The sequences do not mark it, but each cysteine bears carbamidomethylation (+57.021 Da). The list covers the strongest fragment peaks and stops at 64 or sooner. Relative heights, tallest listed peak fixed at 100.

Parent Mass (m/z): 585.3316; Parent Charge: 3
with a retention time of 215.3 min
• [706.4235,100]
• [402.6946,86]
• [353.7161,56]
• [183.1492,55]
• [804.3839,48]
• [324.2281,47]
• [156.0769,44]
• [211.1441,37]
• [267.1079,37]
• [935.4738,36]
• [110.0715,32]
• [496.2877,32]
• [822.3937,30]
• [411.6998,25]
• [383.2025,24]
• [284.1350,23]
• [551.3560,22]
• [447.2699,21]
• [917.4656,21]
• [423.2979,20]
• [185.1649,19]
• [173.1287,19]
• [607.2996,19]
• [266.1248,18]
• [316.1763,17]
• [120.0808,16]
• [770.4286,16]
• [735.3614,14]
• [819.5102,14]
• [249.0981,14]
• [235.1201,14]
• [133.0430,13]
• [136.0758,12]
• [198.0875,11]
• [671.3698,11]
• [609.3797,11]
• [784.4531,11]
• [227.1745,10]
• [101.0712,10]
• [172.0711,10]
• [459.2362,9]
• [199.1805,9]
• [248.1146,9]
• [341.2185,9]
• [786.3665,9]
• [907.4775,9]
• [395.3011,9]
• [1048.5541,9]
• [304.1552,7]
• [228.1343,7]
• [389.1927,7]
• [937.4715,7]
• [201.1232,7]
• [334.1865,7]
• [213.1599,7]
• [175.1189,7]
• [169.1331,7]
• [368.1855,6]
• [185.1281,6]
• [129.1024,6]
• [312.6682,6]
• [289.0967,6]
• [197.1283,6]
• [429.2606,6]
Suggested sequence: HPVLCQSLLPILVQH [99%]
Molecular formula: C80H132N22O20S; Calculated monoisotopic mass: 1752.9709 Da; Neutral mass: 1752.973 Da; Residues whose order the peaks leave open: H1-P2
Fragment annotation:
• [706.4235,100] [y6]
• [402.6946,86] [b7-H2O++]
• [353.7161,56] [y6++]
• [183.1492,55] [internal-LP-CO]
• [804.3839,48] [b7-H2O]
• [324.2281,47] [internal-LLP]
• [156.0769,44] [y1]
• [211.1441,37] [internal-LP]
• [267.1079,37] [y2-NH3]
• [935.4738,36] [b8]
• [110.0715,32] [immonium H]
• [496.2877,32] [y4]
• [822.3937,30] [b7]
• [411.6998,25] [b7++]
• [383.2025,24] [y3]
• [284.1350,23] [y2]
• [551.3560,22] [internal-PILVQ]
• [447.2699,21] [b4]
• [917.4656,21] [b8-H2O]
• [423.2979,20] [internal-PILV]
• [185.1649,19] [internal-VL-CO]
• [173.1287,19] [internal-SL-CO]
• [607.2996,19] [b5]
• [266.1248,18] [y2-H2O]
• [316.1763,17] [b3-H2O]
• [120.0808,16] [?]
• [770.4286,16] [?]
• [735.3614,14] [b6]
• [819.5102,14] [y7]
• [249.0981,14] [?]
• [235.1201,14] [b2]
• [133.0430,13] [immonium C(cam)]
• [136.0758,12] [?]
• [198.0875,11] [?]
• [671.3698,11] [?]
• [609.3797,11] [y5]
• [784.4531,11] [?]
• [227.1745,10] [internal-LL]
• [101.0712,10] [immonium Q]
• [172.0711,10] [?]
• [459.2362,9] [b8-H2O++]
• [199.1805,9] [internal-LL-CO]
• [248.1146,9] [?]
• [341.2185,9] [internal-LVQ]
• [786.3665,9] [?]
• [907.4775,9] [a8]
• [395.3011,9] [?]
• [1048.5541,9] [b9]
• [304.1552,7] [b5++]
• [228.1343,7] [internal-VQ]
• [389.1927,7] [?]
• [937.4715,7] [?]
• [201.1232,7] [internal-SL]
• [334.1865,7] [b3]
• [213.1599,7] [internal-VL]
• [175.1189,7] [?]
• [169.1331,7] [internal-PV-CO]
• [368.1855,6] [b6++]
• [185.1281,6] [?]
• [129.1024,6] [?]
• [312.6682,6] [?]
• [289.0967,6] [internal-CQ]
• [197.1283,6] [internal-PV]
• [429.2606,6] [b4-H2O]

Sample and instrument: Taxonomy: Homo sapiens. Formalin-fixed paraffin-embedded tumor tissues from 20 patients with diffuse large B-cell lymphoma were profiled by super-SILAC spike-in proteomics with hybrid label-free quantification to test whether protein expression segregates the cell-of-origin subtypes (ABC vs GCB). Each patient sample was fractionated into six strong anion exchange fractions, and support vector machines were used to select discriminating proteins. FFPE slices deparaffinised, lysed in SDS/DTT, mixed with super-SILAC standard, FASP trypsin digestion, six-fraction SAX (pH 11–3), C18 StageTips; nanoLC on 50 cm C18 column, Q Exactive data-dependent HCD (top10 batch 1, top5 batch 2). The sample: material: formalin-fixed paraffin-embedded tumor tissue; clinical group: diffuse large B-cell lymphoma; mixed: patient tumor and super-SILAC cell line standard; extract: tryptic peptides, strong anion exchange fractionation. Fragmentation type: HCD.